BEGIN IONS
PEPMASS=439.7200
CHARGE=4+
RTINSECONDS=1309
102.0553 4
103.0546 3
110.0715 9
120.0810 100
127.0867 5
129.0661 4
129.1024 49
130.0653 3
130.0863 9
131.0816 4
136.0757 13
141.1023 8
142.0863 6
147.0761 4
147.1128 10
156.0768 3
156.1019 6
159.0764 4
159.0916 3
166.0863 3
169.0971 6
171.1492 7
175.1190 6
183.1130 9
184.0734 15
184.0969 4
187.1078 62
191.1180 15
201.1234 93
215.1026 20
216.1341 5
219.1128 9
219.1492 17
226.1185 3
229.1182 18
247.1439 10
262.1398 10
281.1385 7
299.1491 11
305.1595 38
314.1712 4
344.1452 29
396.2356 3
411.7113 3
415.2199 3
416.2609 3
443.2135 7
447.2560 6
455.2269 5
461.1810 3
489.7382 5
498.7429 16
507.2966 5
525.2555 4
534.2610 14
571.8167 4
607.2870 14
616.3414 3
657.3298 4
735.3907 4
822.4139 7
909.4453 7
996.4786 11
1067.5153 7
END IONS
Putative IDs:
1) DLDVVFASSSKC(+57.02)GKDK - 0.99
PTMs: carbamidomethylation on C12
Chemical formula: C74H122N20O27S
Monoisotopic mass: 1754.8509 Da
Error: -0.0 ppm
Bonds covered: 11 of 15
Protein: Cation-independent mannose-6-phosphate receptor (IGF2R, P11717)
Observed mass: 1754.851 Da
Residues whose order the peaks leave open: D1-L2, V5-F6, S10-K11, G13-K14
Labelled peaks: y1 = 147.1128; y2 = 262.1398; y4 = 447.2560; y5 = 607.2870; y7 = 822.4139; y7 2+ = 411.7113; y8 = 909.4453; y8 2+ = 455.2269; y9 = 996.4786; y9 2+ = 498.7429; y10 = 1067.5153; y10 2+ = 534.2610; y12 2+ = 657.3298; b2 = 229.1182; b3 = 344.1452; b4 = 443.2135; y1-H2O = 129.1024; y1-NH3 = 130.0863; y3-NH3 2+ = 187.1078; y9-H2O 2+ = 489.7382; y10-H2O 2+ = 525.2555; a2 = 201.1234; a4 = 415.2199; int AS-CO = 131.0816; int AS = 159.0764; int FA-CO = 191.1180; int DV = 215.1026; int SK = 216.1341; int FA = 219.1128; int VF-CO = 219.1492; int VF = 247.1439; int DVV = 314.1712; int C(+57.02)GKD = 461.1810; F immonium = 120.0810

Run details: Species sampled: Homo sapiens. The sample: strain: EBV-transformed B-lymphoblastoid cell line; material: cells; medium: RPMI with 10% fetal calf serum; extract: HLA-DQ bound peptides, anti-DQ affinity purification and acid elution; method: nano-LC C18, Q Exactive data-dependent acquisition, positive mode. Dissociation method: HCD.